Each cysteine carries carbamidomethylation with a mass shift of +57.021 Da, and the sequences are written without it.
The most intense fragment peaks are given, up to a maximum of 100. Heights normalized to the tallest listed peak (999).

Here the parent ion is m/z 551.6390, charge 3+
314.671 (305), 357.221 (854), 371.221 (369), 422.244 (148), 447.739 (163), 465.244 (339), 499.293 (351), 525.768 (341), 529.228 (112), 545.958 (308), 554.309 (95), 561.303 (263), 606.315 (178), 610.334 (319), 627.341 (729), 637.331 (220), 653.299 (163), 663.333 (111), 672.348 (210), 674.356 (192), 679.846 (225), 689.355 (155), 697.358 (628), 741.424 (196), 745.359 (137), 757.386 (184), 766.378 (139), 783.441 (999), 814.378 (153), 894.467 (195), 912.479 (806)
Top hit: RVKDELEGVTHELK [90%]
Mods: none | Theoretical neutral mass: 1651.8893 Da | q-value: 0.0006 | Observed mass: 1651.895 Da | Stretches of unproven order: R1-D4, G8-V9, T10-E12, L13-K14
Peak assignments:
| m/z | ion |
|---|---|
| 314.671 | b(5)^2 |
| 371.221 | b(6)^2 |
| 447.739 | y(8)-18^2 |
| 499.293 | b(4) |
| 545.958 | precursor-17^3 |
| 610.334 | b(5)-18 |
| 627.341 | y(5) |
| 697.358 | b(12)^2 |
| 741.424 | b(6) |
| 783.441 | y(7) |
| 894.467 | y(8)-18 |
| 912.479 | y(8) |

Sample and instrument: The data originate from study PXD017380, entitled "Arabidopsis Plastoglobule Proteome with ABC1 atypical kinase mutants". Sample from Arabidopsis thaliana. Recorded for this sample: strain: Col-0; time: 2.5 weeks growth; medium: soil, 16 hour photoperiod. Enzyme: trypsin. Acquisition was done on Q Exactive.